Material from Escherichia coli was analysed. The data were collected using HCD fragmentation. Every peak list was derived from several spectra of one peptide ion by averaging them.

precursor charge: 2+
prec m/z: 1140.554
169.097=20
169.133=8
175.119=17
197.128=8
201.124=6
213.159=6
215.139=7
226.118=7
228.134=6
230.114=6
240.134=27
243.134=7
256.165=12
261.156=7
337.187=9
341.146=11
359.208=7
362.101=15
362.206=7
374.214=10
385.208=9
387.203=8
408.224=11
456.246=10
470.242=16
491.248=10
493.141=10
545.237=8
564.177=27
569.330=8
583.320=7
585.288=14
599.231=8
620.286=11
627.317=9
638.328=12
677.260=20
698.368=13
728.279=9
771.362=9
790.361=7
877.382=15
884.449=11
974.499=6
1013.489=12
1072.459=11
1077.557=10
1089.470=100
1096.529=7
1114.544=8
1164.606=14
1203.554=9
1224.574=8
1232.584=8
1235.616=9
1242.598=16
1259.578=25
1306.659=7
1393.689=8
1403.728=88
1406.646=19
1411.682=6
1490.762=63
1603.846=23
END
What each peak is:
- 175.119: y(1)
- 230.114: internal AAS
- 240.134: internal PAA
- 362.101: b(3)
- 374.214: y(3)
- 493.141: b(4)
- 564.177: b(5)
- 677.260: b(6)
- 790.361: b(7)
- 877.382: b(8)
- 1077.557: y(9)
- 1164.606: y(10)
- 1203.554: b(12)
- 1235.616: y(11)
- 1306.659: y(12)
- 1403.728: y(13)
- 1490.762: y(14)
- 1603.846: y(15)
Call: DDMMALLSPAASGYLEQLAQR
ID confidence: 99%
Formula: C97H158N26O33S2
Intensity explained: 41%
Bonds covered: 12 of 20
Source protein: 2-iminoacetate synthase (thiH, P30140)
Protein positions: 40-60
Residues the ladder does not order: D1-M3, G13-L18, A19-Q20